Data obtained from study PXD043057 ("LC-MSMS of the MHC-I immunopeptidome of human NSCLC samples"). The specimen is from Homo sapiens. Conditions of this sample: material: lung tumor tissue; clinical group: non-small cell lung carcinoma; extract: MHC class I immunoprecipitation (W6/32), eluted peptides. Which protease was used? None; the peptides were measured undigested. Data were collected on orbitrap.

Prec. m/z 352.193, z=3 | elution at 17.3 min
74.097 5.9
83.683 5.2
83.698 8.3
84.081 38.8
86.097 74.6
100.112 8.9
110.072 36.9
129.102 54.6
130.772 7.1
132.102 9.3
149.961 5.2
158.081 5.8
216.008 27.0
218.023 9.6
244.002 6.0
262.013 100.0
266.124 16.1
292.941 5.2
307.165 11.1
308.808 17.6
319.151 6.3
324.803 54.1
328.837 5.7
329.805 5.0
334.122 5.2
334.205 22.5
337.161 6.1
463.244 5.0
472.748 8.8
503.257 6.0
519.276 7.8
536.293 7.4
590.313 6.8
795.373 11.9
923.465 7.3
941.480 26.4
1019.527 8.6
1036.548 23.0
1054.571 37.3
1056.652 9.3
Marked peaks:
y1 132.102
y5 519.276
y6 590.313
b2 266.124
b3 337.161
b5 536.293
b8 795.373
b9 923.465
b3-H2O 319.151
imm. K-NH3 84.081
imm. L/I 86.097
imm. H 110.072
Match: HQAKAGSDKL [high]
PTMs: none
Formula: C44H75N15O15
Calculated mass: 1053.5567 Da
Intensity explained: 32%
Cleavages seen: 6 of 9
Source protein: Ubiquitin carboxyl-terminal hydrolase 3 (USP3, Q9Y6I4)
Residues: 511-520
Taxon: Homo sapiens
Measured neutral mass: 1053.557 Da
Residues the ladder does not order: H1-Q2, G6-D8